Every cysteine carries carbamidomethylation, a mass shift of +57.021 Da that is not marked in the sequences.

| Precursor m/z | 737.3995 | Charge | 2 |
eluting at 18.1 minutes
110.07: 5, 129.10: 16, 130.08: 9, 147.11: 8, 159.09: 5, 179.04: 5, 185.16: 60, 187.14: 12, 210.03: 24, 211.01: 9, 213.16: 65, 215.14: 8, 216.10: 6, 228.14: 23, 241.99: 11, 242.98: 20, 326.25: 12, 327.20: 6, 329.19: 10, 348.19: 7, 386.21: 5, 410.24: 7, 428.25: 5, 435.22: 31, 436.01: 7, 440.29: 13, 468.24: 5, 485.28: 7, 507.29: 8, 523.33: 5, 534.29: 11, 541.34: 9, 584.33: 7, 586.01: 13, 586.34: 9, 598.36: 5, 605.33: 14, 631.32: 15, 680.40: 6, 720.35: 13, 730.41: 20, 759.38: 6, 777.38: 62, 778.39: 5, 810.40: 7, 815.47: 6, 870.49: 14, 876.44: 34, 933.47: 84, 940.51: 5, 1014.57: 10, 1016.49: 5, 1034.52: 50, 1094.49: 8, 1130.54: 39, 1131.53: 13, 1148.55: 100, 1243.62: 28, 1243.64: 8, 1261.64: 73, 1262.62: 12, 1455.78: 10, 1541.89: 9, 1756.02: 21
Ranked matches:
- IVINTGVGDAVSNSK (99%)
PTMs: none; Precursor mass error: +0.7 ppm; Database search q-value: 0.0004; Protein's organism: Bacillus thuringiensis; Precursor neutral mass: 1472.784 Da
Labelled peaks:
ion	m/z
y1-H2O	129.10
y1	147.11
a2	185.16
b2	213.16
internal NT	216.10
internal IN	228.14
b3	326.25
internal INT	329.19
y3	348.19
internal INTG	386.21
internal VINT	428.25
y4	435.22
b4	440.29
b5-H2O	523.33
y5	534.29
b5	541.34
b6	598.36
y6	605.33
y13++	631.32
b7-NH3	680.40
y7	720.35
y8	777.38
y9	876.44
y10	933.47
b10	940.51
y11-H2O	1016.49
y11	1034.52
y12-H2O	1130.54
y12-NH3	1131.53
y12	1148.55
y13-H2O	1243.64
y13	1261.64

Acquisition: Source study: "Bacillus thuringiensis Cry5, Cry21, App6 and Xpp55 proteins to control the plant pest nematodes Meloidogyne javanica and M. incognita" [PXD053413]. Material from Bacillus thuringiensis was analysed. Peptides were produced with trypsin as the protease. Data acquired on TripleTOF 6600.